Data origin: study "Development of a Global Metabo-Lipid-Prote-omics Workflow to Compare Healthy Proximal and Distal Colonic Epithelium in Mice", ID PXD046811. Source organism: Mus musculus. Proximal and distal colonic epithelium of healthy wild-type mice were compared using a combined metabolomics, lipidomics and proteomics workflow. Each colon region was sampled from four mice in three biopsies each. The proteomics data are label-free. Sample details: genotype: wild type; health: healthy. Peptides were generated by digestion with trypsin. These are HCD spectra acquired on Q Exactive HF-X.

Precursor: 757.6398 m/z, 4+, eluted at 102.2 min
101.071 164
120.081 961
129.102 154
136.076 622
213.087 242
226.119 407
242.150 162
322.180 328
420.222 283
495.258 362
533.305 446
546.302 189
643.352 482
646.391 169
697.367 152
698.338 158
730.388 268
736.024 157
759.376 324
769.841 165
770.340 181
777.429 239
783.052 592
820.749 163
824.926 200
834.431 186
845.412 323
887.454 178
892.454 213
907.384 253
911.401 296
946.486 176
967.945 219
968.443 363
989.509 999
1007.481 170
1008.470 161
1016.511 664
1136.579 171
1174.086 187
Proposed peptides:
1. GTLKGHN[Deamidated]GWVTQIATTPQFPDMILSASR: more likely than not, 75%
2. other: less likely, 25%
Assignments: 420.222 is y4 | 533.305 is y5 | 646.391 is y6 | 777.429 is y7 | 892.454 is y8 | 989.509 is y9 | 495.258 is y9^2 | 1136.579 is y10 | 697.367 is b13^2 | 946.486 is b18^2 | 824.926 is b16-H2O^2 | 101.071 is imm(Q) | 120.081 is imm(F)